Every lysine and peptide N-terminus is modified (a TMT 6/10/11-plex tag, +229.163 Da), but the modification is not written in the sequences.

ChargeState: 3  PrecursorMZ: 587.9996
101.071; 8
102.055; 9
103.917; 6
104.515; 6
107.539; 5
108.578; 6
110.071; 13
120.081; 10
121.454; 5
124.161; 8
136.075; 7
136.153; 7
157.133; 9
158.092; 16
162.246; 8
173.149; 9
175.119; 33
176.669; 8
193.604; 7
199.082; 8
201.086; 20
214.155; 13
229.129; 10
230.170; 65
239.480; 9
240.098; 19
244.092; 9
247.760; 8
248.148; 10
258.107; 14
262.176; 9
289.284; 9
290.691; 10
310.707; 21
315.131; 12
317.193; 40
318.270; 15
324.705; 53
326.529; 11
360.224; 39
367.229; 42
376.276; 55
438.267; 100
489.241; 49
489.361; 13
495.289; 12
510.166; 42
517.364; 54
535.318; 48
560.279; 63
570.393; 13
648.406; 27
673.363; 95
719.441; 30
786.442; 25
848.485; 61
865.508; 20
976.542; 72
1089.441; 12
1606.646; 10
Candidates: {"HAPLAEQILAGDAAR": "near certain"}
Elemental formula: C74[13C]4H129N22[15N]O23; Theoretical neutral mass: 1760.9736 Da; Precursor mass error: +1.9 ppm; Cleavages seen: 12 of 14; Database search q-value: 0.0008; Protein: Bystin (BYSL, A0A8C0MBF4); Organism: Canis lupus; Precursor neutral mass: 1760.977 Da; Order not fixed by the main ion series: G11-D12
Annotated peaks: 175.119: y1; 317.193: y3; 489.241: y5; 560.279: y6; 673.363: y7; 786.442: y8; 367.229: b1; 438.267: b2; 535.318: b3; 648.406: b4; 324.705: b4++; 719.441: b5; 360.224: b5++; 848.485: b6; 976.542: b7; 158.092: y1-NH3; 229.129: y2-NH3; 201.086: internal AE; 240.098: internal EQ-H2O; 244.092: internal AGD; 258.107: internal EQ; 315.131: internal AGDA; 101.071: immonium Q; 102.055: immonium E; 110.071: immonium H; 230.170: cleaved tag

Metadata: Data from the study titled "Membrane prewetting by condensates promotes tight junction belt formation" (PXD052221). Origin (species): Canis lupus familiaris. The sample: strain: MDCK-II. The protease here was trypsin. Source instrument: Orbitrap Fusion Lumos.